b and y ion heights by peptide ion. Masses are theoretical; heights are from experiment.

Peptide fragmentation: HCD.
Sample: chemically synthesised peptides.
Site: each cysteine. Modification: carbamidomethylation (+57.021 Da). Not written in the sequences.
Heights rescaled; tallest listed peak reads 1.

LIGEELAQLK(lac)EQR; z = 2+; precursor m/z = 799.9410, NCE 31
175.119 0.733 [y1]
227.175 0.515 [b2]
284.197 0.201 [b3]
303.178 0.311 [y2]
413.239 0.088 [b4]
432.220 0.260 [y3]
529.304 0.104 [y8 2+]
542.282 0.268 [b5]
584.335 0.055 [b10 2+]
632.336 0.547 [y4]
658.346 0.036 [y10 2+]
726.403 0.073 [b7]
745.420 0.406 [y5]
854.462 0.029 [b8]
873.479 0.551 [y6]
944.516 1.000 [y7]
967.546 0.038 [b9]
1057.600 0.454 [y8]
1186.643 0.388 [y9]
1315.685 0.071 [y10]
1372.707 0.965 [y11]

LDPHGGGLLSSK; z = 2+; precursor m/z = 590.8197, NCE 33
147.113 0.125 [y1]
229.118 0.045 [b2]
234.145 0.122 [y2]
321.177 0.130 [y3]
428.238 0.693 [y9 2+]
434.261 0.039 [y4]
476.764 1.000 [y10 2+]
520.251 0.016 [b5]
534.278 0.053 [y11 2+]
604.366 0.030 [y6]
634.294 0.019 [b7]
661.388 0.077 [y7]
718.409 0.646 [y8]
747.378 0.030 [b8]
855.468 0.159 [y9]
860.462 0.020 [b9]
947.495 0.018 [b10]
952.521 0.115 [y10]
1034.526 0.019 [b11]

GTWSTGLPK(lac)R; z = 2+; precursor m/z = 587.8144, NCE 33
159.076 0.083 [b2]
175.119 0.215 [y1]
345.156 0.032 [b3]
375.235 0.022 [y2]
432.188 0.038 [b4]
472.288 0.840 [y3]
585.372 0.174 [y4]
642.393 0.865 [y5]
743.441 0.715 [y6]
830.473 1.000 [y7]
1016.552 0.132 [y8]

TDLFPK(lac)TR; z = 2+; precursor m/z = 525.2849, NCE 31
175.119 0.139 [y1]
217.082 0.382 [b2]
276.167 0.022 [y2]
287.171 0.142 [y4 2+]
330.166 0.337 [b3]
360.706 0.042 [y5 2+]
476.283 0.035 [y3]
477.234 0.003 [b4]
573.336 1.000 [y4]
574.287 0.003 [b5]
720.404 0.286 [y5]
833.488 0.165 [y6]
875.451 0.003 [b7]
948.515 0.024 [y7]

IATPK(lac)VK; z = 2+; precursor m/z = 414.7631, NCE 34
147.113 0.061 [y1]
185.128 0.484 [b2]
246.181 0.099 [y2]
272.179 0.192 [y4 2+]
286.176 0.040 [b3]
322.703 0.022 [y5 2+]
446.297 0.252 [y3]
543.350 1.000 [y4]
644.398 0.367 [y5]
715.435 0.271 [y6]

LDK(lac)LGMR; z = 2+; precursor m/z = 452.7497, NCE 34
175.119 0.334 [y1]
229.118 0.112 [b2]
306.159 0.054 [y2]
338.694 0.064 [y5 2+]
363.181 0.578 [y3]
429.234 0.213 [b3]
476.265 0.650 [y4]
676.381 0.749 [y5]
730.380 0.011 [b6]
791.408 1.000 [y6]

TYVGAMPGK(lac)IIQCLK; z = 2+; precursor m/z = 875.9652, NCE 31
147.113 0.183 [y1]
260.197 0.074 [y2]
265.118 1.000 [b2]
364.187 0.153 [b3]
420.228 0.037 [y3]
421.208 0.208 [b4]
489.242 0.093 [b9 2+]
492.245 0.248 [b5]
548.286 0.031 [y4]
623.286 0.056 [b6]
666.355 0.018 [b12 2+]
777.360 0.030 [b8]
1031.592 0.027 [y8]
1090.560 0.040 [b10]
1203.644 0.013 [b11]
1259.685 0.009 [y10]
1387.744 0.138 [y12]

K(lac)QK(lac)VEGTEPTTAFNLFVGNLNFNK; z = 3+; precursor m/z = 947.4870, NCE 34
147.113 0.091 [y1]
261.156 0.309 [y2]
329.182 0.539 [b2]
375.201 0.177 [y6 2+]
379.208 0.014 [b5 2+]
408.224 0.246 [y3]
453.246 0.015 [y8 2+]
458.243 0.023 [b7 2+]
522.267 0.408 [y4]
522.764 0.028 [b8 2+]
529.298 0.757 [b3]
571.290 0.009 [b9 2+]
621.814 0.017 [b10 2+]
628.366 0.489 [b4]
635.351 0.146 [y5]
672.338 0.018 [b11 2+]
707.857 0.016 [b12 2+]
749.394 0.166 [y6]
749.396 0.166 [y13 2+]
757.409 0.264 [b5]
781.391 0.022 [b13 2+]
806.416 1.000 [y7]
814.430 0.081 [b6]
838.412 0.017 [b14 2+]
894.954 0.090 [b15 2+]
905.484 0.670 [y8]
915.478 0.194 [b7]
1044.521 0.895 [b8]
1046.533 0.116 [b18 2+]
1052.552 0.700 [y9]
1165.636 0.216 [y10]
1242.621 0.048 [b10]
1279.679 0.248 [y11]
1290.653 0.035 [b22 2+]
1343.669 0.023 [b11]
1414.706 0.053 [b12]
1426.748 0.164 [y12]
1497.785 0.076 [y13]
1598.833 0.021 [y14]

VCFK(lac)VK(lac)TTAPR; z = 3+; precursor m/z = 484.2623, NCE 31
136.589 0.002 [y2 2+]
172.108 0.036 [y3 2+]
175.119 0.328 [y1]
222.632 0.011 [y4 2+]
272.172 0.272 [y2]
273.156 0.016 [y5 2+]
343.209 0.237 [y3]
373.214 0.102 [y6 2+]
422.748 0.018 [y7 2+]
444.257 0.604 [y4]
504.265 0.086 [b7 2+]
522.806 0.021 [y8 2+]
545.304 1.000 [y5]
596.340 0.026 [y9 2+]
706.359 0.009 [b5]
745.420 0.276 [y6]
844.489 0.092 [y7]
906.475 0.002 [b6]
1044.605 0.012 [y8]

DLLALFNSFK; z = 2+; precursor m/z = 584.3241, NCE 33
147.113 0.249 [y1]
229.118 1.000 [b2]
294.181 0.317 [y2]
342.202 0.405 [b3]
381.213 0.246 [y3]
413.239 0.132 [b4]
495.256 0.164 [y4]
642.325 0.456 [y5]
755.409 0.627 [y6]
826.446 0.809 [y7]
939.530 0.396 [y8]

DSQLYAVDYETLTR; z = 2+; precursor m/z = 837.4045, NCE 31
175.119 0.277 [y1]
203.066 0.096 [b2]
276.167 0.172 [y2]
331.125 0.774 [b3]
444.209 0.378 [b4]
449.219 0.069 [y7 2+]
490.298 0.155 [y4]
607.272 0.115 [b5]
619.341 0.146 [y5]
672.346 0.002 [y11 2+]
678.309 0.049 [b6]
777.378 0.021 [b7]
782.404 0.509 [y6]
892.405 0.012 [b8]
897.431 0.577 [y7]
996.500 0.464 [y8]
1055.468 0.007 [b9]
1067.537 1.000 [y9]
1184.511 0.008 [b10]
1230.600 0.895 [y10]
1343.684 0.215 [y11]
1398.642 0.005 [b12]

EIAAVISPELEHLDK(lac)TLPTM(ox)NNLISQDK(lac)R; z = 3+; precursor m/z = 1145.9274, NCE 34
175.119 0.636 [y1]
243.134 0.451 [b2]
314.171 0.526 [b3]
353.180 0.131 [y5 2+]
375.235 1.000 [y2]
385.208 0.506 [b4]
484.277 0.300 [b5]
490.262 0.225 [y3]
705.353 0.726 [y5]
818.437 0.281 [y6]
931.521 0.145 [y7]
1504.742 0.421 [y12]